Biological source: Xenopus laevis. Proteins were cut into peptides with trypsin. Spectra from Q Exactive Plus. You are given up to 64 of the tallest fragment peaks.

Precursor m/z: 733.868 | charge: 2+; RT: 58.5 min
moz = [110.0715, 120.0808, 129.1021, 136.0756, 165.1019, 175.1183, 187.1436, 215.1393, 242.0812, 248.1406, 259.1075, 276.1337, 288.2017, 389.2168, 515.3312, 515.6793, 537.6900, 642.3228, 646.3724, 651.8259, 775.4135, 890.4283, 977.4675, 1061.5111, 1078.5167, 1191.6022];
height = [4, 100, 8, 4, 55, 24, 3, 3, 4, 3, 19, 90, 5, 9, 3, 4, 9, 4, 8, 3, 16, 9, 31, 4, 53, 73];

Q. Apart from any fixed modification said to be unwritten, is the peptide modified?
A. No.

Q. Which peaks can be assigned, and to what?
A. 120.0808 [imm. F], 175.1183 [y(1)], 187.1436 [internal LT-CO], 215.1393 [internal LT], 248.1406 [a(2)], 259.1075 [b(2)-NH3], 276.1337 [b(2)], 288.2017 [y(2)], 389.2168 [b(3)], 515.3312 [y(4)], 646.3724 [y(5)], 651.8259 [y(11)-NH3++], 775.4135 [y(6)], 890.4283 [y(7)], 977.4675 [y(8)], 1078.5167 [y(9)], 1191.6022 [y(10)]

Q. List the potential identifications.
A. FQLTSDEMNILR
Match probability: 99%